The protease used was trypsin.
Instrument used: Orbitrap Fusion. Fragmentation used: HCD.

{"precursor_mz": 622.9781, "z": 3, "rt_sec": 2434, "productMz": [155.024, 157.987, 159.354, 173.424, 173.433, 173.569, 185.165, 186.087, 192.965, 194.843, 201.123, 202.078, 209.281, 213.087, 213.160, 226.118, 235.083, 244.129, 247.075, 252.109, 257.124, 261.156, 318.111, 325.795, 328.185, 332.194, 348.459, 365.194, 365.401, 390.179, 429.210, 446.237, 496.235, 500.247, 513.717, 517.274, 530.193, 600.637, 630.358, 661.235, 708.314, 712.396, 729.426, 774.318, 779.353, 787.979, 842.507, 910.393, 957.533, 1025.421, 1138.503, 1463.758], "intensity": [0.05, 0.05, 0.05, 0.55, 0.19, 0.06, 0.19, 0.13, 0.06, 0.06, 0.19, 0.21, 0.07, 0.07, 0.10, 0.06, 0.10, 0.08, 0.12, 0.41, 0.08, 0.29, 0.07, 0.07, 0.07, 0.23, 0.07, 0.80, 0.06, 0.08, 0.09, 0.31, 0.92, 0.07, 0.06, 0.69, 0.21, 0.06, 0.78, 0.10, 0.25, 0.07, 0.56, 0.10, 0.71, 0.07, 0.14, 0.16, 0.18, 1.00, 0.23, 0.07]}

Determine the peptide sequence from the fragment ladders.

The precursor sits at m/z 622.9781 with charge 3+, so the neutral mass is 1865.912 Da.

y ions, from the C-terminus, starting at water plus a proton (19.018):
y2 261.156: +242.138 = a mass that would fit E + L/I, or K + N
y3 332.194: +71.038 = A
y4 446.237: +114.043 = N
y5 517.274: +71.037 = A
y6 630.358: +113.084 = L/I
y7 729.426: +99.068 = V
y8 842.507: +113.081 = L/I
y9 957.533: +115.026 = D
The gap from the last y ion to the whole peptide (MH+) is 909.39, which corresponds to an open gap

The b-ion series, read from the N-terminus, with a start of 1.007 (one proton):
b2 252.109: +251.102 = a mass that would fit H + N
b3 365.194: +113.085 = L/I
b4 496.235: +131.041 = M
b6 708.314: +212.079 = a mass that would fit D + P
b7 779.353: +71.039 = A
b8 910.393: +131.040 = M
b9 1025.421: +115.028 = D
b10 1138.503: +113.082 = L/I

Together the steps give [gap 251.102]LM[gap 212.079]AMDLVLANA[gap 242.138], with each open stretch written as its mass. Any L could be I.

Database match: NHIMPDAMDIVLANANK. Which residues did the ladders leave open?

251.102: NH, 251.102 by calculation
212.079: PD, 212.080 by calculation
242.138: NK, 242.138 by calculation
The whole peptide comes to 1865.913 Da, against 1865.912 measured.

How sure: 0.99
What each peak is:
185.165	IV-CO internal
186.087	AN internal
213.087	PD internal
213.160	IV internal
235.083	b(2)-NH3
244.129	y(2)-NH3
247.075	MD internal
252.109	b(2)
257.124	ANA internal
261.156	y(2)
318.111	DAM internal
328.185	DIV internal
332.194	y(3)
365.194	b(3)
390.179	b(7)++
429.210	y(4)-NH3
446.237	y(4)
496.235	b(4)
500.247	y(5)-NH3
517.274	y(5)
530.193	PDAMD internal
630.358	y(6)
708.314	b(6)
712.396	y(7)-NH3
729.426	y(7)
779.353	b(7)
842.507	y(8)
910.393	b(8)
957.533	y(9)
1025.421	b(9)
1138.503	b(10)